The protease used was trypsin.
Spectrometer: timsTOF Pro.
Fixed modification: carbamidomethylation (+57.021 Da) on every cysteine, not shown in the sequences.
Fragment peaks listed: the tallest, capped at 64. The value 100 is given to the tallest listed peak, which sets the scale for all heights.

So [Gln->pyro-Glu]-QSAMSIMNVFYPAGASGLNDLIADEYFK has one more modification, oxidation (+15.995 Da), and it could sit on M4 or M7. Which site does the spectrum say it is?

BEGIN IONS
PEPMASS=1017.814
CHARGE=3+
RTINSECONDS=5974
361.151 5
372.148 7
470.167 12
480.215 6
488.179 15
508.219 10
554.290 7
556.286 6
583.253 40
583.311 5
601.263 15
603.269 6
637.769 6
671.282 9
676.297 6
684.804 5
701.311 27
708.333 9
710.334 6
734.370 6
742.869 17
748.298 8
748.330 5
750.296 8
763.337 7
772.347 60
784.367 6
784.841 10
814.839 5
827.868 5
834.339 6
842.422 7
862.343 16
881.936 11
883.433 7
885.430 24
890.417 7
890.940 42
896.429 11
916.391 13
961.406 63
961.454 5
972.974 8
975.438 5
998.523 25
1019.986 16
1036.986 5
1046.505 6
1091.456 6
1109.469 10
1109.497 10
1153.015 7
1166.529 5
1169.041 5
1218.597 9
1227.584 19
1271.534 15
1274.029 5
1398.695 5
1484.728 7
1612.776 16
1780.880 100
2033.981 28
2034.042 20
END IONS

The assignment to M7 agrees with b5 at 488.179 and b6 at 601.263, while the assignment to M4 does not. The modified residue is M7: [Gln->pyro-Glu]-QSAMSIM[Oxidation]NVFYPAGASGLNDLIADEYFK.

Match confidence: near certain
Fragment annotation:
361.151 M[Oxidation]NV internal
470.167 b5-H2O
488.179 b5
508.219 M[Oxidation]NVF internal
583.253 b6-H2O
601.263 b6
701.311 y5
742.869 y13++
748.298 b7
772.347 y6
842.422 y16++
862.343 b8
881.936 y17-H2O++
885.430 y7
890.940 y17++
961.406 b9
998.523 y8
1036.986 y19-H2O++
1091.456 b10-NH3
1227.584 y10
1271.534 b11
1484.728 y13
1612.776 y15
1780.880 y17